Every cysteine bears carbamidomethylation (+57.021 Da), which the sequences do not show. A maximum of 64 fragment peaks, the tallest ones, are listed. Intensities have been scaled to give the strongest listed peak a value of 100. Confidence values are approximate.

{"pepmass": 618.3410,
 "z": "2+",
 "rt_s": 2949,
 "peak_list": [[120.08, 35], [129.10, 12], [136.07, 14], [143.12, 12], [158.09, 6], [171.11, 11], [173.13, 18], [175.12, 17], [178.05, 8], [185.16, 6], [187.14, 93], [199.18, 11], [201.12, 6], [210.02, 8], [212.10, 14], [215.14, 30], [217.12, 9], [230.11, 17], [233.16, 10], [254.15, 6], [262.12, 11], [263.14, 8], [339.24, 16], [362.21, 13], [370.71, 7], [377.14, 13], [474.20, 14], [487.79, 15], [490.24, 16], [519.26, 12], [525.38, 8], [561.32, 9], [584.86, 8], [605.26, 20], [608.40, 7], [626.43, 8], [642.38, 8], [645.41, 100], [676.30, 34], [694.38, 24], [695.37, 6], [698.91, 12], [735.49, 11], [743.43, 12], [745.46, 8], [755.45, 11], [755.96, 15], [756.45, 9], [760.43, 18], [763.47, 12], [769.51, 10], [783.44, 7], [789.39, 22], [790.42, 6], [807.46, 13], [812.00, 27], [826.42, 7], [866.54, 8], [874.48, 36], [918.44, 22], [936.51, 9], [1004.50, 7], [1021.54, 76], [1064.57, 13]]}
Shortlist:
1. TLFNDPLFIR (99%)
PTMs: none; Formula: C59H90N14O15; Theoretical neutral mass: 1234.6710 Da; Intensity explained: 44%; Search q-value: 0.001; Observed mass: 1234.667 Da; Stretches of unproven order: T1-L2, P6-I9
Interpreted peaks: y(5)+ = 645.41, a(2)+ = 187.14, y(8)+ = 1021.54, y(7)+ = 874.48, F immonium = 120.08, b(2)+ = 215.14, y(6)+ = 760.43, y(1)+ = 175.12, int(FNDP) = 474.20, int(FND) = 377.14, b(3)+ = 362.21, int(FN) = 262.12, y(8)-NH3+ = 1004.50, y(1)-NH3+ = 158.09

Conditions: enzyme=trypsin. Instrument = LTQ Orbitrap Elite; fragmentation = HCD.